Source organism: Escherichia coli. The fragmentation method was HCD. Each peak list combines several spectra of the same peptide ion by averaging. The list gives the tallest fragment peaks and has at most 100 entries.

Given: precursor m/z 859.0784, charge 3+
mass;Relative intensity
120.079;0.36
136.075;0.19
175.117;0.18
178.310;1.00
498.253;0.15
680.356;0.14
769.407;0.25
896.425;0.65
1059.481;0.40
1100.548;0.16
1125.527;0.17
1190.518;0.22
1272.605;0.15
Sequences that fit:
1. IGHAMVASYEMIFTQPDSVTYSK (probable)
Modified residues: none; Chemical formula: C115H175N27O36S2; Cleavages seen: 7 of 22; Protein match: Protein TraG (traG, P33790); Protein's organism: Escherichia coli; Order taken from the database: I1-A7, S8-E10, T14-Q15, P16-V19, T20-K23
Peak labels:
  120.079 imm(F)
  136.075 imm(Y)
  498.253 y4
  680.356 b7
  896.425 y8
  1059.481 b10
  1125.527 y10
  1190.518 b11
  1272.605 y11